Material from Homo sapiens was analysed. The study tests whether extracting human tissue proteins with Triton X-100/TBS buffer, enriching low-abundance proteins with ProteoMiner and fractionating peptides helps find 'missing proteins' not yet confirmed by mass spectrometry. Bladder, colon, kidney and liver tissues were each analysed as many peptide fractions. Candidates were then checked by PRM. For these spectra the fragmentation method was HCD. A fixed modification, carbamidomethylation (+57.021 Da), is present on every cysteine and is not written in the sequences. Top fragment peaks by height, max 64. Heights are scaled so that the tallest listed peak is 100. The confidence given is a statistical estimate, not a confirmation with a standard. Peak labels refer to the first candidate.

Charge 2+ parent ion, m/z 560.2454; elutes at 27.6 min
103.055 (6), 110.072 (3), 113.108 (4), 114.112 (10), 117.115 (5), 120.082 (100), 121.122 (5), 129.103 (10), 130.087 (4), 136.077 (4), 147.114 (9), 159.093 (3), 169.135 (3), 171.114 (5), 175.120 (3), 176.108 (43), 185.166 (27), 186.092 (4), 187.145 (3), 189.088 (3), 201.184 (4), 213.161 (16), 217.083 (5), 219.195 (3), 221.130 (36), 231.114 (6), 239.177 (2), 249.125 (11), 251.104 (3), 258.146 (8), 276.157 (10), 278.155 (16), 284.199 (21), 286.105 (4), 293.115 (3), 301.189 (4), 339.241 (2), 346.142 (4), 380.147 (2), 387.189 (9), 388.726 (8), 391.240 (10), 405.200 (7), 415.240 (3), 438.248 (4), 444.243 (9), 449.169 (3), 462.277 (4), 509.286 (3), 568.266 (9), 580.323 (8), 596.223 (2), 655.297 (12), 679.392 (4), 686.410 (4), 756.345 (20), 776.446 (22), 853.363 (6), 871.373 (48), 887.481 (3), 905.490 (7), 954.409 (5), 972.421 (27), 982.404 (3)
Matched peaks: {"y1 +K": 147.114, "y2 +E": 276.157, "y3 +E": 405.200, "y4 +Y": 568.266, "y5 +S": 655.297, "y6 +T": 756.345, "y7 +D": 871.373, "y8 +T": 972.421, "b2 +FT": 249.125, "y1-H2O": 129.103, "y1-NH3": 130.087, "y2-H2O": 258.146, "y3-H2O": 387.189, "y7-H2O": 853.363, "y8-H2O": 954.409, "b2-H2O": 231.114, "b3-H2O": 346.142, "a2": 221.130, "TS internal": 189.088, "TD internal": 217.083, "SY internal": 251.104, "YE internal": 293.115, "SYE internal": 380.147, "immonium F": 120.082, "immonium Y": 136.077}
Best match: FTDTSYEEK (prob. 99%)
Chemical formula: C49H70N10O20
Calculated mass: 1118.4768 Da
Bonds covered: 8 of 8
Protein match: Glutathione S-transferase Mu 3 (GSTM3, P21266)
Stretches of unproven order: none
Likely also present: LVEPVAAHGPK [z=2] - b2 213.161, y3 301.189, y4 438.248, y5 509.286, y6 580.323, y7 679.392, y8 776.446, y9 905.490